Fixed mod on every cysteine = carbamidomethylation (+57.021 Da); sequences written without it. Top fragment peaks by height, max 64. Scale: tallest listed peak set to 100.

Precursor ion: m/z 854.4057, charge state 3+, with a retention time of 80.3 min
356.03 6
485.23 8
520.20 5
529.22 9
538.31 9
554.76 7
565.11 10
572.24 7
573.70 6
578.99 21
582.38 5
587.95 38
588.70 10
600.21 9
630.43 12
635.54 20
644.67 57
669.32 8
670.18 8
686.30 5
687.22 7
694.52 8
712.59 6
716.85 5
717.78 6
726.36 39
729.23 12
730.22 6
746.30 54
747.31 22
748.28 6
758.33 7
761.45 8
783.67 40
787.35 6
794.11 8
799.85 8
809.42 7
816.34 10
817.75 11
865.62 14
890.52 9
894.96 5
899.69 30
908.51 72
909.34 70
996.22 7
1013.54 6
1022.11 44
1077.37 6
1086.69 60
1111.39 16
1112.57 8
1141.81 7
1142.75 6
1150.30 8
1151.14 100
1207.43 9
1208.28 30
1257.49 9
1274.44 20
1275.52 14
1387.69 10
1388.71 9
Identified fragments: 520.20 y4, 746.30 y6 +PE, 996.22 y8 +YS, 1111.39 y9 +D, 1274.44 y10 +Y, 1387.69 y11 +I, 565.11 b5, 538.31 b10^2, 587.95 b11^2 +V, 644.67 b12^2 +I, 726.36 b13^2 +Y, 783.67 b14^2 +D, 908.51 b16^2 +YS, 1207.43 b21^2, 729.23 y6-NH3, 816.34 y7-NH3, 1257.49 y10-NH3, 578.99 b11-H2O^2, 635.54 b12-H2O^2, 716.85 b13-H2O^2, 899.69 b16-H2O^2, 730.22 y6-NH3+i, 747.31 y6+i, 1112.57 y9+i, 1275.52 y10+i, 1388.71 y11+i
Candidate: HTQPTKTPAIVIYDYSPEEENE (98%)
Modifications: none; Calculated monoisotopic mass: 2560.1969 Da; Matched intensity: 50%; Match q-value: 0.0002; Organism: Schizosaccharomyces pombe; Observed mass: 2560.195 Da; Order taken from the database: H1-T5, K6-I10, Y15-S16, P17-E18, E19-N21

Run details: Sample origin: Schizosaccharomyces pombe OY26. The study compares proteases alternative to trypsin (elastase, AspN, GluC, chymotrypsin, proteinase K), alone or in sequential digestion with trypsin, for protein identification and sequence coverage in fission yeast whole cell lysates. The runs deposited here are replicate digests of one lysate with AspN or GluC. Conditions of this sample: strain: oy26; material: whole cell lysate; extract: in-gel digest with GluC. Proteolysis was carried out with Glu-C. Recorded with CID fragmentation (instrument: LTQ Orbitrap Elite). Low-resolution MS/MS; allow 0.5 m/z on fragment masses.